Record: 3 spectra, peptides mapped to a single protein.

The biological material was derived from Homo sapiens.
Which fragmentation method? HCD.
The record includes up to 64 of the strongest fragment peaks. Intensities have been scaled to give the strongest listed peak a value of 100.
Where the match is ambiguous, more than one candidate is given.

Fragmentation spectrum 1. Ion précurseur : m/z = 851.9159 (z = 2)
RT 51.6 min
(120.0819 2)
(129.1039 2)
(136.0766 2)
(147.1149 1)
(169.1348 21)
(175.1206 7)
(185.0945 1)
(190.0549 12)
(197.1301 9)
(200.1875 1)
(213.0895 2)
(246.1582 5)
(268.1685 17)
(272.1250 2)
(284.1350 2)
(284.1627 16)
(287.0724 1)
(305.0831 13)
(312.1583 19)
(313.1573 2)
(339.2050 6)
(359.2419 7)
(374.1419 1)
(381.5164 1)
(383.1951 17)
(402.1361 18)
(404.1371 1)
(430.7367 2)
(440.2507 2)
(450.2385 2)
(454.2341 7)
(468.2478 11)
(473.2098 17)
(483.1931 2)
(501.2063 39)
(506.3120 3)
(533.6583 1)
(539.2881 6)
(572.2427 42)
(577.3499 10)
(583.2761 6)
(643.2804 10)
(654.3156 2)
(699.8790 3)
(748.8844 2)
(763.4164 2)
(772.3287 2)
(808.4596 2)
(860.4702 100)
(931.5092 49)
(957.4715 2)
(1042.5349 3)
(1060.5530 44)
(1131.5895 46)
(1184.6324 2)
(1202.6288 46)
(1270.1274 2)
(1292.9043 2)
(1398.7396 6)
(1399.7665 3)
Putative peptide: [Acetyl]-M[Oxidation]DPVAAEAPGEAFLAR
Probability correct: 0.99
Peak assignments:
(120.0819 2) F immonium
(129.1039 2) unassigned
(136.0766 2) unassigned
(147.1149 1) unassigned
(169.1348 21) int PV-CO
(175.1206 7) y(1)
(185.0945 1) int DP-CO
(190.0549 12) b(1)
(197.1301 9) int PV
(200.1875 1) unassigned
(213.0895 2) int DP
(246.1582 5) y(2)
(268.1685 17) int PVA
(272.1250 2) int AAE
(284.1350 2) unassigned
(284.1627 16) unassigned
(287.0724 1) b(2)-H2O
(305.0831 13) b(2)
(312.1583 19) int DPV
(313.1573 2) unassigned
(339.2050 6) int PVAA
(359.2419 7) y(3)
(374.1419 1) a(3)
(381.5164 1) unassigned
(383.1951 17) int DPVA
(402.1361 18) b(3)
(404.1371 1) unassigned
(430.7367 2) y(8)(2+)
(440.2507 2) unassigned
(450.2385 2) unassigned
(454.2341 7) unassigned
(468.2478 11) int PVAAE
(473.2098 17) a(4)
(483.1931 2) b(4)-H2O
(501.2063 39) b(4)
(506.3120 3) y(4)
(533.6583 1) unassigned
(539.2881 6) int PVAAEA
(572.2427 42) b(5)
(577.3499 10) y(5)
(583.2761 6) unassigned
(643.2804 10) b(6)
(654.3156 2) unassigned
(699.8790 3) y(14)(2+)
(748.8844 2) y(15)-NH3(2+)
(763.4164 2) y(7)
(772.3287 2) b(7)
(808.4596 2) unassigned
(860.4702 100) y(8)
(931.5092 49) y(9)
(957.4715 2) unassigned
(1042.5349 3) y(10)-H2O
(1060.5530 44) y(10)
(1131.5895 46) y(11)
(1184.6324 2) unassigned
(1202.6288 46) y(12)
(1270.1274 2) unassigned
(1292.9043 2) unassigned
(1398.7396 6) y(14)
(1399.7665 3) unassigned

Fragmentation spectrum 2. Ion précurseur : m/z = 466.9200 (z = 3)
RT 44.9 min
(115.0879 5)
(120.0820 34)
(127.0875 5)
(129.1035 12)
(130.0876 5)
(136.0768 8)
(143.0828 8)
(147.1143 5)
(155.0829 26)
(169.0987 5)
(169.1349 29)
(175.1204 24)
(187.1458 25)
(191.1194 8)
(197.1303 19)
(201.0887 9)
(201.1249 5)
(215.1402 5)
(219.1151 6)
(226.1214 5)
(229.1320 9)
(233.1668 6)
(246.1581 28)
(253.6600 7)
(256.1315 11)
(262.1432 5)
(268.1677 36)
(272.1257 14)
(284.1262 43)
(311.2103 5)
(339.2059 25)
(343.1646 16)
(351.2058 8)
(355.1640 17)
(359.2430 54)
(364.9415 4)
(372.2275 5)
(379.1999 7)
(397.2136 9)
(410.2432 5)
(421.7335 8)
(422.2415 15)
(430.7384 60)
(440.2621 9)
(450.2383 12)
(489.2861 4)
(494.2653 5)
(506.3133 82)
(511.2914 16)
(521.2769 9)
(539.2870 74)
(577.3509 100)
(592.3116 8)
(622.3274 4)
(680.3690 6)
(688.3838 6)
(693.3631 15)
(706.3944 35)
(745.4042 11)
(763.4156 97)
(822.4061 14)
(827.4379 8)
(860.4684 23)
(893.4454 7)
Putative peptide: PVAAEAPGEAFLAR
Probability correct: 0.99
Peak assignments:
(115.0879 5) int AA-CO
(120.0820 34) F immonium
(127.0875 5) int PG-CO
(129.1035 12) unassigned
(130.0876 5) unassigned
(136.0768 8) unassigned
(143.0828 8) int AA
(147.1143 5) unassigned
(155.0829 26) int PG
(169.0987 5) int AP
(169.1349 29) a(2)
(175.1204 24) y(1)
(187.1458 25) unassigned
(191.1194 8) int AF-CO
(197.1303 19) b(2)
(201.0887 9) int AE
(201.1249 5) unassigned
(215.1402 5) unassigned
(219.1151 6) int AF
(226.1214 5) int APG
(229.1320 9) y(2)-NH3
(233.1668 6) unassigned
(246.1581 28) y(2)
(253.6600 7) y(4)(2+)
(256.1315 11) unassigned
(262.1432 5) unassigned
(268.1677 36) b(3)
(272.1257 14) int AAE
(284.1262 43) int PGE
(311.2103 5) a(4)
(339.2059 25) b(4)
(343.1646 16) int AAEA
(351.2058 8) unassigned
(355.1640 17) int EAPG
(359.2430 54) y(3)
(364.9415 4) unassigned
(372.2275 5) unassigned
(379.1999 7) unassigned
(397.2136 9) unassigned
(410.2432 5) unassigned
(421.7335 8) y(8)-H2O(2+)
(422.2415 15) unassigned
(430.7384 60) y(8)(2+)
(440.2621 9) unassigned
(450.2383 12) b(5)-H2O
(489.2861 4) y(4)-NH3
(494.2653 5) unassigned
(506.3133 82) y(4)
(511.2914 16) a(6)
(521.2769 9) b(6)-H2O
(539.2870 74) b(6)
(577.3509 100) y(5)
(592.3116 8) unassigned
(622.3274 4) unassigned
(680.3690 6) unassigned
(688.3838 6) y(6)-H2O
(693.3631 15) b(8)
(706.3944 35) y(6)
(745.4042 11) y(7)-H2O
(763.4156 97) y(7)
(822.4061 14) b(9)
(827.4379 8) unassigned
(860.4684 23) y(8)
(893.4454 7) b(10)

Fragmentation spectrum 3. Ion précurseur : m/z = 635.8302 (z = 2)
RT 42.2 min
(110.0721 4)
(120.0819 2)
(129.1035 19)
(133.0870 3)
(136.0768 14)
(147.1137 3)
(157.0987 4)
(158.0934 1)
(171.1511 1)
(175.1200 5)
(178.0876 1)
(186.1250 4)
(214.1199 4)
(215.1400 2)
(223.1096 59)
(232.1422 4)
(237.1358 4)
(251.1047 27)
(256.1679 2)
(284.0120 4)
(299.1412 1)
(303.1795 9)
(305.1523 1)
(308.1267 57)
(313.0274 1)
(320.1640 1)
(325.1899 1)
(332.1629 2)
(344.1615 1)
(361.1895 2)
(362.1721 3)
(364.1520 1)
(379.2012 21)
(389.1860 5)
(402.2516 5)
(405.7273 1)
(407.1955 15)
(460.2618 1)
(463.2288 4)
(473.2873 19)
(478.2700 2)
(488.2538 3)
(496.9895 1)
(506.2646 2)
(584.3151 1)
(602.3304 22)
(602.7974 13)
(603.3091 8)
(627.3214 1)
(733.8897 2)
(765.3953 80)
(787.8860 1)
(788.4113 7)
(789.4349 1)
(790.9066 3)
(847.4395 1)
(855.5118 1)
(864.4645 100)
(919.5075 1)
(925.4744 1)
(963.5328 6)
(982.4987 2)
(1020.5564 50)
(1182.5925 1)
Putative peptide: SYGVVYEAVAGR
Probability correct: 0.99
Peak assignments:
(110.0721 4) unassigned
(120.0819 2) unassigned
(129.1035 19) int GV-CO
(133.0870 3) unassigned
(136.0768 14) Y immonium
(147.1137 3) unassigned
(157.0987 4) int GV
(158.0934 1) y(1)-NH3
(171.1511 1) unassigned
(175.1200 5) y(1)
(178.0876 1) unassigned
(186.1250 4) unassigned
(214.1199 4) unassigned
(215.1400 2) unassigned
(223.1096 59) a(2)
(232.1422 4) y(2)
(237.1358 4) unassigned
(251.1047 27) b(2)
(256.1679 2) int GVV
(284.0120 4) unassigned
(299.1412 1) unassigned
(303.1795 9) y(3)
(305.1523 1) unassigned
(308.1267 57) b(3)
(313.0274 1) unassigned
(320.1640 1) int YGV
(325.1899 1) unassigned
(332.1629 2) unassigned
(344.1615 1) unassigned
(361.1895 2) unassigned
(362.1721 3) unassigned
(364.1520 1) int YEA
(379.2012 21) a(4)
(389.1860 5) b(4)-H2O
(402.2516 5) y(4)
(405.7273 1) unassigned
(407.1955 15) b(4)
(460.2618 1) unassigned
(463.2288 4) unassigned
(473.2873 19) y(5)
(478.2700 2) a(5)
(488.2538 3) b(5)-H2O
(496.9895 1) unassigned
(506.2646 2) b(5)
(584.3151 1) y(6)-H2O
(602.3304 22) y(6)
(602.7974 13) unassigned
(603.3091 8) unassigned
(627.3214 1) precursor-NH3(2+)
(733.8897 2) unassigned
(765.3953 80) y(7)
(787.8860 1) unassigned
(788.4113 7) unassigned
(789.4349 1) unassigned
(790.9066 3) unassigned
(847.4395 1) y(8)-NH3
(855.5118 1) unassigned
(864.4645 100) y(8)
(919.5075 1) unassigned
(925.4744 1) unassigned
(963.5328 6) y(9)
(982.4987 2) unassigned
(1020.5564 50) y(10)
(1182.5925 1) unassigned

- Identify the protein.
  Serine/threonine-protein kinase 35 (STK35, Q8TDR2).

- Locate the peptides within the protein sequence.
  MDPVAAEAPGEAFLAR (173-188), PVAAEAPGEAFLAR (175-188), SYGVVYEAVAGR (212-223).

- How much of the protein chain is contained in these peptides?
  They cover 28 of 534 residues (5%).